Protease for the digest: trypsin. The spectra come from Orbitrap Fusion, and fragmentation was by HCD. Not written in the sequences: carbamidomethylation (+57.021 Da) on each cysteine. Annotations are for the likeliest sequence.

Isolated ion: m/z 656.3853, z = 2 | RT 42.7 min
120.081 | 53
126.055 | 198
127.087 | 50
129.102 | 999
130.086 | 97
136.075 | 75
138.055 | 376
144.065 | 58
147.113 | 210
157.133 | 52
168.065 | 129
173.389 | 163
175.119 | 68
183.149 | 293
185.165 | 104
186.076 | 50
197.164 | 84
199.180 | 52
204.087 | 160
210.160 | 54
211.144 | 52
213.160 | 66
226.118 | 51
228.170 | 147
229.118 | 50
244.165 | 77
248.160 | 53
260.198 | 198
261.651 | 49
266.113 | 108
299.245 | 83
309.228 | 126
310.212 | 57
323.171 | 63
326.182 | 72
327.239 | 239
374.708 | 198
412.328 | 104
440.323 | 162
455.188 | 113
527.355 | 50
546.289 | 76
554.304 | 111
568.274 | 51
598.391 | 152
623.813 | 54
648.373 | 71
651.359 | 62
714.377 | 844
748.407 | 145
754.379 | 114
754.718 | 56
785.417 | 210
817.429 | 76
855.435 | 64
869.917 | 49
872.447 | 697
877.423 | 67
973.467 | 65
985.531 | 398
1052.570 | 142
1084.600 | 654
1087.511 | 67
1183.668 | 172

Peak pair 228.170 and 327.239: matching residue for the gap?
The interval measures 99.069 and matches valine (V), residue mass 99.068.

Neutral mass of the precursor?
Neutral mass = 2 × (m/z − 1.00728) = 1310.756 Da.

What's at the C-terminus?
Lysine, K.

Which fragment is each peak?
y1-H2O 129.10
y1-NH3 130.09
y1 147.11
internal-VI-CO 185.17
b2-H2O 210.16
b2-NH3 211.14
internal-VI 213.16
internal-PAG 226.12
b2 228.17
internal-DL 229.12
y2 260.20
a3 299.25
b3-H2O 309.23
b3-NH3 310.21
b3 327.24
a4 412.33
b4 440.32
internal-PAGND 455.19
b5 527.36
y5 546.29
internal-PAGNDL 568.27
b6 598.39
y7 714.38
y8 785.42
y9 872.45
y10 985.53
b11 1052.57
y11 1084.60
y12 1183.67

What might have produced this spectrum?
1. KVVISAPAGNDLK 99%